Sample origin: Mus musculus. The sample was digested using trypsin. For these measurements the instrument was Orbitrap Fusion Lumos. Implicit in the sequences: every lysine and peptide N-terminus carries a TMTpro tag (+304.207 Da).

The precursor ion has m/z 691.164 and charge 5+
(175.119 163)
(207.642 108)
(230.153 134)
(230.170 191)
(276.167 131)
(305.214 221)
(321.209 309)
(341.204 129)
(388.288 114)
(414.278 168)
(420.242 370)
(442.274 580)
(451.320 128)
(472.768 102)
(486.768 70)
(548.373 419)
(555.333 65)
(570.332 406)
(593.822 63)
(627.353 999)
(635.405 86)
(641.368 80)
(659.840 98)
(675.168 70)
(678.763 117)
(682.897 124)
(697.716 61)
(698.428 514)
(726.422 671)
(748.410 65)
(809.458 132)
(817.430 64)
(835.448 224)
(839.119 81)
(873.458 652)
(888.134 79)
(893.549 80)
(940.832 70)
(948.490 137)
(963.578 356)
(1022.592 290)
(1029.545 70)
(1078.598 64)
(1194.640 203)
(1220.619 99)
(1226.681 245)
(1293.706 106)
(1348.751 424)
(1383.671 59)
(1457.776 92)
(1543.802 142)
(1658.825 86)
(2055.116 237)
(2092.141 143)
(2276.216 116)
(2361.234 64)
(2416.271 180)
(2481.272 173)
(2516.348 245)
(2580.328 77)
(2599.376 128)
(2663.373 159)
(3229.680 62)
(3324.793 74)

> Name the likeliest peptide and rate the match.
HQGVM[+15.9949]VGM[+15.9949]GQKDSYVGDEAQSKR
Match confidence: 99%

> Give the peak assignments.
175.119 = y1, 305.214 = tag ion, 414.278 = a1, 442.274 = b1, 486.768 = b6^2, 570.332 = b2, 627.353 = b3, 697.716 = y13^3, 698.428 = a4, 726.422 = b4, 809.458 = b5-CH4SO, 873.458 = b5, 893.549 = y5, 1022.592 = y6, 1029.545 = b7, 1194.640 = y8, 1293.706 = y9, 1543.802 = y11, 1658.825 = y12, 2276.216 = y15, 2416.271 = y17-CH4SO

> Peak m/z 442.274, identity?
m/z 442.274, ion b1, the first residue (H), charge 1+.

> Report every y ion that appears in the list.
y1, y5, y6, y8, y9, y11, y12, y13 and y15.

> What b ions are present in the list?
b1, b2, b3, b4, b5, b6 and b7.